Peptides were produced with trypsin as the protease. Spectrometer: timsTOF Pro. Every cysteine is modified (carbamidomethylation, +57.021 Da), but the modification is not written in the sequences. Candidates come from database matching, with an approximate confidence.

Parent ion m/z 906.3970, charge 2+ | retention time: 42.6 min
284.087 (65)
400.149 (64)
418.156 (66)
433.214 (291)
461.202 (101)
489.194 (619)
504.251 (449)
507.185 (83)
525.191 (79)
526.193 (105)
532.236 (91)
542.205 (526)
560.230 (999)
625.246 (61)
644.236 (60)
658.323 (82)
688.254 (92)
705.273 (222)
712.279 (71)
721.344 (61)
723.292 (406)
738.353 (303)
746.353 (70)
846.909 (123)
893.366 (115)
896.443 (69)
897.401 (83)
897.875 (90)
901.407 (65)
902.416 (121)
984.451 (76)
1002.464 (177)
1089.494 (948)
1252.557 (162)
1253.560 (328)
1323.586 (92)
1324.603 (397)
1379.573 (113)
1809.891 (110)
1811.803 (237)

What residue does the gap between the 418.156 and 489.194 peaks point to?
The spacing comes out at 71.038. That corresponds to alanine (A), residue mass 71.037.

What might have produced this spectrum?
DSTNAAYSTYSFAGSNR
Conf.: high

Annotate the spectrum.
400.149 b4-H2O | 418.156 b4 | 433.214 y4 | 489.194 b5 | 504.251 y5 | 532.236 a6 | 560.230 b6 | 723.292 b7 | 738.353 y7 | 893.366 b9-H2O | 897.875 prec-NH3^2 | 901.407 y8 | 984.451 y9-H2O | 1002.464 y9 | 1089.494 y10 | 1252.557 y11 | 1323.586 y12 | 1379.573 b13

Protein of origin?
Aminopeptidase (Fjoh_4511, A5FBB6), residues 191 to 207.